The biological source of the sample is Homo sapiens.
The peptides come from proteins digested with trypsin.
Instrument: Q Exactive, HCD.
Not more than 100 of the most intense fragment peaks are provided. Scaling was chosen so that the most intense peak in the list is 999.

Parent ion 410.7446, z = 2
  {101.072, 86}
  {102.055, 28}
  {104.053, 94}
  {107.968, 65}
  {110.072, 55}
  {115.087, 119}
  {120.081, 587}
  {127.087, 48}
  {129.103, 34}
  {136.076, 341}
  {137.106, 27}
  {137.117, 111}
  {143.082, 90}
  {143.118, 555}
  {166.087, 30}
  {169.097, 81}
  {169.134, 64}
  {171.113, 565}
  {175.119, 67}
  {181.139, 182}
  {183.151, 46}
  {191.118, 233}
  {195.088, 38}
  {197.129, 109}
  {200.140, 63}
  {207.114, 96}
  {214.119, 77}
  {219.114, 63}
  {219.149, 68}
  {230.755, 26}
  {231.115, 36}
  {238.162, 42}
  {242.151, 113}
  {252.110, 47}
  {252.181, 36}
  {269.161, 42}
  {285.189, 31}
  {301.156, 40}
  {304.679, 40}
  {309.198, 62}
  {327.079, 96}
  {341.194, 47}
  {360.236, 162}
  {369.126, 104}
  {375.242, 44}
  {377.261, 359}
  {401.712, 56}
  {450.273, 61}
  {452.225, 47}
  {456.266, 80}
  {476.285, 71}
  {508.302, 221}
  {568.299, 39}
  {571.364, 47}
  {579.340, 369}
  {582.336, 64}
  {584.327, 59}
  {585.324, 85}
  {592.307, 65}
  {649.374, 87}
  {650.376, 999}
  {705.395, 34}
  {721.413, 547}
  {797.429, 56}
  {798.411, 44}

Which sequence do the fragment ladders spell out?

The precursor at m/z 410.7446 with charge 2+ has a neutral mass of 819.475 Da.

Starting from water plus a proton (19.018), the y series reads from the C-terminus:
y1 181.139: +162.121 = R(+6.02)
y3 377.261: +196.122 = a gap that may be P + V (this step gives no order)
y4 508.302: +131.041 = M
y5 579.340: +71.038 = A
y6 650.376: +71.036 = A
y7 721.413: +71.037 = A
Step from the last y ion to MH+: 99.07 = V

b ions, from the N-terminus, starting at a proton (1.007):
b2 171.113: +170.106 = a gap that may be A + V, or G + L/I (this step gives no order)
b3 242.151: +71.038 = A

Partial sequence: VAAAM[196.122]R[+6.0201].

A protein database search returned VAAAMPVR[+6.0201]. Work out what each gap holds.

196.122 = PV (calculated 196.121)
The peptide's calculated mass is 819.473 Da.

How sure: firm, 99%
Peak annotations:
ion	m/z
y6+	650.376
b2+	171.113
a2+	143.118
y7+	721.413
y5+	579.340
y3+	377.261
y4+	508.302
y1+	181.139
y3-NH3+	360.236
internal AA-CO	115.087
b3+	242.151
internal PV	197.129
imm(M)	104.053
internal AA	143.082
internal AAA	214.119
internal PV-CO	169.134